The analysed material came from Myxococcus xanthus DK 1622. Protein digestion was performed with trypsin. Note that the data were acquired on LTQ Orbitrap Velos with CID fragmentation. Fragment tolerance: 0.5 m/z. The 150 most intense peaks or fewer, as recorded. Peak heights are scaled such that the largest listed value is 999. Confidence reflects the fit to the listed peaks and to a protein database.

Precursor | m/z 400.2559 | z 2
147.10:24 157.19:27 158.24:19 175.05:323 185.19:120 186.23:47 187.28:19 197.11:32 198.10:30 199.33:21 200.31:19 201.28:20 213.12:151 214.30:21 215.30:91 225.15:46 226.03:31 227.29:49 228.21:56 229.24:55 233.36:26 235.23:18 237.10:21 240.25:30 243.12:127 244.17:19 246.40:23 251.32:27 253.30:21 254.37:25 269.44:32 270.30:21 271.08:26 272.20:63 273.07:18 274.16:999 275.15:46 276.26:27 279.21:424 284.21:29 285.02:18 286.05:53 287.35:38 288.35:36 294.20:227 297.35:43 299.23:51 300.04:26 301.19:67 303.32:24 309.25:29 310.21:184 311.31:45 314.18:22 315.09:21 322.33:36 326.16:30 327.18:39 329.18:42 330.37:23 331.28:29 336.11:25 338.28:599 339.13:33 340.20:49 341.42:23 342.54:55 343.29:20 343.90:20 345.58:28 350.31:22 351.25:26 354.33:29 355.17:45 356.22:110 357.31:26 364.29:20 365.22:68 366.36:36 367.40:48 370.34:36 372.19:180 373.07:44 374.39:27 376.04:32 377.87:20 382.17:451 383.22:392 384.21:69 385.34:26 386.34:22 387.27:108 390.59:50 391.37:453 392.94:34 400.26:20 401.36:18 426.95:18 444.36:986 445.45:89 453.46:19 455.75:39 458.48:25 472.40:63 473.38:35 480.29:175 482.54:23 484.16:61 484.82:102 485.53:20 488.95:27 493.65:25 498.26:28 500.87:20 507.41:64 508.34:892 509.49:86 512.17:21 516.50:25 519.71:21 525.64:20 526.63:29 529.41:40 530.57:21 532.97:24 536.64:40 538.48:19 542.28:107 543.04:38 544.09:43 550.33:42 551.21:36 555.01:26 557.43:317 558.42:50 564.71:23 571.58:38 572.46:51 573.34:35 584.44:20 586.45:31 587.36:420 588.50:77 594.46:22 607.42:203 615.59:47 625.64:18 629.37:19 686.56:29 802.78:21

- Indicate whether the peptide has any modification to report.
  None to report.

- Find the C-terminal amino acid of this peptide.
  R = arginine.

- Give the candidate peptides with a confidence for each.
  ELIGLVR
Confidence: 95%

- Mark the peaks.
  175.05 is y1; 225.15 is b2-H2O; 243.12 is b2; 274.16 is y2; 279.21 is y5²⁺; 338.28 is b3-H2O; 356.22 is b3; 357.31 is b3 iso1; 387.27 is y3; 391.37 is precursor-H2O²⁺; 444.36 is y4; 445.45 is y4 iso1; 508.34 is b5-H2O; 509.49 is b5-H2O iso1; 557.43 is y5; 558.42 is y5 iso1; 607.42 is b6-H2O

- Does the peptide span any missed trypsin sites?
  None present.

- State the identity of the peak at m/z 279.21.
  The peak at m/z 279.21 is y5²⁺: the last 5 residues (IGLVR), charge 2+.